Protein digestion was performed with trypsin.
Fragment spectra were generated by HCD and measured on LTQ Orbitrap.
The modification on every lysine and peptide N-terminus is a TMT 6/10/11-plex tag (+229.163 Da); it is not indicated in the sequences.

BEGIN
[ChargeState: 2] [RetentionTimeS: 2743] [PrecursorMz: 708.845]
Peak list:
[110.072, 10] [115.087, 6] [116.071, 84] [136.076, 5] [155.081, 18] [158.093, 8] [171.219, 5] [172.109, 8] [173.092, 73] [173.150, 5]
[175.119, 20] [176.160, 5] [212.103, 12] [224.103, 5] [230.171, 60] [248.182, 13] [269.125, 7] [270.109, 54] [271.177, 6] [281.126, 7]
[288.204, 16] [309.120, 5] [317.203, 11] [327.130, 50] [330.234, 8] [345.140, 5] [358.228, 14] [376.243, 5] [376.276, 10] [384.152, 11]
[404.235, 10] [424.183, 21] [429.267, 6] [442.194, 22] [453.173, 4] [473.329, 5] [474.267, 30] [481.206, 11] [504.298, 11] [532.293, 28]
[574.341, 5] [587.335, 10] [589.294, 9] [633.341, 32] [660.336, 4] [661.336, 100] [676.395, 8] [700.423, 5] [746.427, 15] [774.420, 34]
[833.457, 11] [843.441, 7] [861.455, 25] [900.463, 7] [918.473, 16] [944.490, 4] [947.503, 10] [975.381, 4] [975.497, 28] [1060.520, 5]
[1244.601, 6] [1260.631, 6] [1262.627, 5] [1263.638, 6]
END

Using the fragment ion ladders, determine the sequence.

Precursor (2+) at m/z 708.845: neutral mass 1415.675 Da.

From the C-terminus, the y series, with water plus one proton (19.018) as its origin:
y1 116.071: +97.053 = P
y2 173.092: +57.021 = G
y4 345.140: +172.048 = a gap consistent with D + G
y5 442.194: +97.054 = P
Gap between the last y ion and the whole peptide (MH+): 974.49 = residues left unassigned

b series, N-terminal end first, starting from the mass of a proton (1.007):
b1 317.203: +316.196 = S with the terminal +229.16
b2 404.235: +87.032 = S
b3 532.293: +128.058 = Q
b4 661.336: +129.043 = E
b5 774.420: +113.084 = L/I
b6 861.455: +87.035 = S
b7 918.473: +57.018 = G
b8 975.497: +57.024 = G
b ion 1244.601: +269.104 = residues left unassigned
From the final b ion to the whole peptide (MH+ minus water): 154.07 = a gap consistent with G + P

From these steps alone: SSQELSGGP[172.048 Da]GP. I and L are not distinguished.

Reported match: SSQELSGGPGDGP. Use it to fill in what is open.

172.048 Da is GD, whose residues add up to 172.048.
Its calculated mass is 1415.673 Da, and the precursor gives 1415.675.

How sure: 99%
Peak identities: [(116.071, "y1"), (173.092, "y2"), (345.140, "y4"), (442.194, "y5"), (317.203, "b1"), (404.235, "b2"), (532.293, "b3"), (661.336, "b4"), (774.420, "b5"), (861.455, "b6"), (918.473, "b7"), (975.497, "b8"), (1244.601, "b11"), (155.081, "y2-H2O"), (270.109, "y3-H2O"), (327.130, "y4-H2O"), (424.183, "y5-H2O"), (481.206, "y6-H2O"), (843.441, "b6-H2O"), (900.463, "b7-H2O"), (376.243, "a2"), (504.298, "a3"), (633.341, "a4"), (746.427, "a5"), (833.457, "a6"), (947.503, "a8"), (212.103, "int GGP"), (269.125, "int GGPG"), (230.171, "intact tag")]